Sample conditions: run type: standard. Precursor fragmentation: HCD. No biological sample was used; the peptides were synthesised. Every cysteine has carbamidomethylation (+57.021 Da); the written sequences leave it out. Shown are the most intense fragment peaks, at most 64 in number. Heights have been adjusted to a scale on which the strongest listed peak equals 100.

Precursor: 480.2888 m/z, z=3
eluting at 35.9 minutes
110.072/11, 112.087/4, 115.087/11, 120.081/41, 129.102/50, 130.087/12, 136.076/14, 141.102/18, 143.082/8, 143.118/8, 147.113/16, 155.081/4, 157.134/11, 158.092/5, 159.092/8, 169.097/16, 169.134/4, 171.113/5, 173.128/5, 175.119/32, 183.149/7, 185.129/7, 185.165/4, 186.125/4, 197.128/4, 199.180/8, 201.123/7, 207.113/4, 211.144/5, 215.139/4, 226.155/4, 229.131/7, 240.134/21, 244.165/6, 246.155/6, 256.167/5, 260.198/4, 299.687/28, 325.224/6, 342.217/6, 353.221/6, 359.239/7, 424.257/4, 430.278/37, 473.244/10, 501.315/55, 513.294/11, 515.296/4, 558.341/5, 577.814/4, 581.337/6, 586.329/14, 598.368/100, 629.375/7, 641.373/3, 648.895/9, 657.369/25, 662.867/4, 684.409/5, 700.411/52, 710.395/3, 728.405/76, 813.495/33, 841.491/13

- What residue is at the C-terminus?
  The residue is arginine (R).

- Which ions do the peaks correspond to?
  y6 = 598.368, b8 = 728.405, y5 = 501.315, a8 = 700.411, y4 = 430.278, a9 = 813.495, y1 = 175.119, y6(2+) = 299.687, b7 = 657.369, PAA internal = 240.134, PA-28 internal = 141.102, PA internal = 169.097, b6 = 586.329, b9 = 841.491, a2 = 115.087, LA-28 internal = 157.134, b5 = 473.244, y13(2+) = 648.895, b2 = 143.082, y3 = 359.239, IP-28 internal = 183.149, y2-17 = 229.131, LA internal = 185.129, a7 = 629.375, y2 = 246.155, y6-17 = 581.337, y3-17 = 342.217, AAIP internal = 353.221, y1-17 = 158.092, LAA internal = 256.167, y14(2+) = 684.409, IP internal = 211.144, immonium R-17 = 112.087, PAALA internal = 424.257, b8-18 = 710.395

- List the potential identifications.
  AASSRLAAIPAALAR
P(correct): 99%
Other possibilities: none found

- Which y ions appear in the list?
  y1, y2, y3, y4, y5, y6, y13 and y14.

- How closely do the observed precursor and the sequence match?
  From the calculated m/z, 480.2878, an error of +2.1 ppm follows.